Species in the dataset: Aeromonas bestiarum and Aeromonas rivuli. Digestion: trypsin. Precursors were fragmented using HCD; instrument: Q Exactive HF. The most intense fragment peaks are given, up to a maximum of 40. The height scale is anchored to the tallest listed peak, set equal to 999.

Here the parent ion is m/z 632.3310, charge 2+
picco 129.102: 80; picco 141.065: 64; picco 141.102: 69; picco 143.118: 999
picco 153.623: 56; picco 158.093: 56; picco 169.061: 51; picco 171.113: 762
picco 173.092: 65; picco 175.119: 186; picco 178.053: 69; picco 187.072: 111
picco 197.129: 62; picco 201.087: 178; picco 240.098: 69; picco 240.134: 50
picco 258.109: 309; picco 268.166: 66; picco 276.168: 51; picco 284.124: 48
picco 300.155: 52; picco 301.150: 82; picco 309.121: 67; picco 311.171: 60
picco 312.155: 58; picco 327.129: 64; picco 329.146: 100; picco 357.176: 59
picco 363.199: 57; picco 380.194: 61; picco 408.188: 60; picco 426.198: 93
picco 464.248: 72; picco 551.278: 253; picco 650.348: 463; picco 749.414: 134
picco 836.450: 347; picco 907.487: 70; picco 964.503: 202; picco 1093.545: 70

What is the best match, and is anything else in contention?
VAEGASVVSTSTR
Estimated probability: 0.99

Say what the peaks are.
175.119 → y1+
276.168 → y2+
363.199 → y3+
464.248 → y4+
551.278 → y5+
650.348 → y6+
749.414 → y7+
836.450 → y8+
907.487 → y9+
964.503 → y10+
1093.545 → y11+
171.113 → b2+
300.155 → b3+
357.176 → b4+
158.093 → y1-NH3+
143.118 → a2+
169.061 → int. EG-H2O
173.092 → int. AE-CO
187.072 → int. EG
201.087 → int. AE
240.098 → int. AEG-H2O
258.109 → int. AEG
329.146 → int. AEGA

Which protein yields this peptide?
Aconitate hydratase B (acnB, A0AA42RB57, Aeromonas caviae), residues 779 to 791; number of other genes with the same peptide: 4.

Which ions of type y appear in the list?
y1, y2, y3, y4, y5, y6, y7, y8, y9, y10 and y11.

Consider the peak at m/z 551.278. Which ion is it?
Peak at m/z 551.278, assigned y5+: the last 5 residues (STSTR), charge 1+.